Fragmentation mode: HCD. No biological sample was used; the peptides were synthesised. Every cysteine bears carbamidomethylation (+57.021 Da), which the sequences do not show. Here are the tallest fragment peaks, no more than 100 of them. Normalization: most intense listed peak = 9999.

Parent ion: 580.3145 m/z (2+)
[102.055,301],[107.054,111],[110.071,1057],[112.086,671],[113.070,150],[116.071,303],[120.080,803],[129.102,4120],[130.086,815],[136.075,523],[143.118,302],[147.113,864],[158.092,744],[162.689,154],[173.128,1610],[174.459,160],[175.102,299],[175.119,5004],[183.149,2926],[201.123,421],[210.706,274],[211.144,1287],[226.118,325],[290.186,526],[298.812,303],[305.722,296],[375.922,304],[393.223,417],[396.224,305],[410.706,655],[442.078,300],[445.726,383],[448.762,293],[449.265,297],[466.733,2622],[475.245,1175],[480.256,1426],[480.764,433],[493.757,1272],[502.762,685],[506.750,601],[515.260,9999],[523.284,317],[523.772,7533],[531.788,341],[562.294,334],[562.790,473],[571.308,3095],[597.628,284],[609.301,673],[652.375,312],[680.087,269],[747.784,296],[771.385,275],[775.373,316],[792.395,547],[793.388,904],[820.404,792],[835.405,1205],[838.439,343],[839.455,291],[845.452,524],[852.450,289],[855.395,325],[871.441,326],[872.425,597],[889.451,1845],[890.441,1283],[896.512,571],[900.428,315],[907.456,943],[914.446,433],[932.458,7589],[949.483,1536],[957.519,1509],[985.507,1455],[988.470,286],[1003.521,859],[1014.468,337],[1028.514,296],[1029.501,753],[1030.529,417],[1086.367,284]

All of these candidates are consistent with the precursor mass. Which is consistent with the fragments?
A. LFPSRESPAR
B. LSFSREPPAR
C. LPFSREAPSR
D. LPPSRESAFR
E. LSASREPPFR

D; LPPSRESAFR. Series b and y, matched ions: 3 for A, 5 for B, 6 for C, 10 for D and 6 for E.

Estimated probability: 99%
Fragment ions: 102.06 -> E immonium, 112.09 -> R-NH3 immonium, 120.08 -> F immonium, 158.09 -> y1-NH3, 175.12 -> y1, 183.15 -> a2, 211.14 -> b2, 290.19 -> b3-H2O, 393.22 -> y3, 466.73 -> y8-NH3(2+), 475.25 -> y8(2+), 480.26 -> y4, 515.26 -> y9-NH3(2+), 523.77 -> y9(2+), 571.31 -> precursor-H2O(2+), 609.30 -> y5, 835.41 -> y7-NH3, 838.44 -> b8, 932.46 -> y8-NH3, 949.48 -> y8, 957.52 -> a9, 985.51 -> b9, 1028.51 -> y9-H2O, 1029.50 -> y9-NH3